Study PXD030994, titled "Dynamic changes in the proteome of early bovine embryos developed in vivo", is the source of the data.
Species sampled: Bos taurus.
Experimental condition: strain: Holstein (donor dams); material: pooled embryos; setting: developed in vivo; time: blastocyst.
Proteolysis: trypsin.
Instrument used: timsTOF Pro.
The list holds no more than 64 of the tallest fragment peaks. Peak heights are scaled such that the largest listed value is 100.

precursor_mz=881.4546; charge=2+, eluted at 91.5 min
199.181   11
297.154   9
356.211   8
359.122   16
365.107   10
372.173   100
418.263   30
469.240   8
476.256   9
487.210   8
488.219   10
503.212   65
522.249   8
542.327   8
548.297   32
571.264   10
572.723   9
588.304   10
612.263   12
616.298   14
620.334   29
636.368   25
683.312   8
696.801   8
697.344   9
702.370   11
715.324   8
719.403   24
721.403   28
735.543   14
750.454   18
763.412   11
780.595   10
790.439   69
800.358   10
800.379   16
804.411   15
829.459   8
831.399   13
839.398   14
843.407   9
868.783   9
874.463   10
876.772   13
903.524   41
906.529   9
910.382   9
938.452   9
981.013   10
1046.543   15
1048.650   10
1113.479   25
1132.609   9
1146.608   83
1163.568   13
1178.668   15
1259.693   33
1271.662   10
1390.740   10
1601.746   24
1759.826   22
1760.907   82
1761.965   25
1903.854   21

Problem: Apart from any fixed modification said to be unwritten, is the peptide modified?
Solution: No, there is none to report.

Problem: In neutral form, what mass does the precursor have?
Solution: 1760.895 Da, where the mass equals 2 times (m/z − 1.00728).

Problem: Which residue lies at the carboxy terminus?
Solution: Lysine (K).

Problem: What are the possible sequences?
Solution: LEEMINELAVAMTAVK
Reliability: 99%

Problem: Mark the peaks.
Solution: 372.173 b3, 418.263 y4, 503.212 b4, 588.304 a5, 616.298 b5, 620.334 y6, 719.403 y7, 790.439 y8, 903.524 y9, 1146.608 y11, 1259.693 y12, 1390.740 y13

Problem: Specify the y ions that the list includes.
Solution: y4, y6, y7, y8, y9, y11, y12 and y13.